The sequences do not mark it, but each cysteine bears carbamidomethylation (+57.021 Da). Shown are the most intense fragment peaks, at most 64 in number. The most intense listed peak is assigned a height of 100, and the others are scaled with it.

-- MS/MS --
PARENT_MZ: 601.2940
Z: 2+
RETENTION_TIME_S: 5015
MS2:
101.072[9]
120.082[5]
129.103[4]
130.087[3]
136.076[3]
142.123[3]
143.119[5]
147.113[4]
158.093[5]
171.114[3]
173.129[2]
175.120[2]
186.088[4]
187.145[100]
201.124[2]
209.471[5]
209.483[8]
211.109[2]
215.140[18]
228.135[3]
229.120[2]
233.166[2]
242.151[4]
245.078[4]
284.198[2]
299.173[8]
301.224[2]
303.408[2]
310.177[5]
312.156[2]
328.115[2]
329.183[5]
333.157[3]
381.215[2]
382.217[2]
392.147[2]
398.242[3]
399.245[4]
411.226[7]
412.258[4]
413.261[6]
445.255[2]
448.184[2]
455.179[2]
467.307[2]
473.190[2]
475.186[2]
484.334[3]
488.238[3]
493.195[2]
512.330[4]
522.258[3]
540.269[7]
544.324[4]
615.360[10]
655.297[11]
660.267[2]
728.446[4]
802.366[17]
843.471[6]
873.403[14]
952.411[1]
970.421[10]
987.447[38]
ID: TLNAFDETYK (confidence 99%)
Modifications: none; Calculated monoisotopic mass: 1200.5663 Da; Bonds covered: 8 of 9; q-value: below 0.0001; Species: Drosophila melanogaster; Measured neutral mass: 1200.573 Da; Order not shown by the fragments: T1-L2
Assignments:
mz,ion
147.113,y1+
310.177,y2+
411.226,y3+
540.269,y4+
655.297,y5+
802.366,y6+
873.403,y7+
987.447,y8+
215.140,b2+
329.183,b3+
129.103,y1-H2O+
130.087,y1-NH3+
522.258,y4-H2O+
970.421,y8-NH3+
312.156,b3-NH3+
187.145,a2+
158.093,internal NA-CO
186.088,internal NA
228.135,internal LN
245.078,internal DE
299.173,internal LNA
333.157,internal NAF
392.147,internal FDE
448.184,internal NAFD
493.195,internal FDET
120.082,Imm-F
136.076,Imm-Y

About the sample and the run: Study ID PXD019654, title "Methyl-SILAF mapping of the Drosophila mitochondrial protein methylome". The analysed material came from Drosophila melanogaster. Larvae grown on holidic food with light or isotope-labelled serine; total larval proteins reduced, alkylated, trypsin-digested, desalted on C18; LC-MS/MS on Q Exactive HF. The proteins had been digested by trypsin. Which fragmentation method? HCD.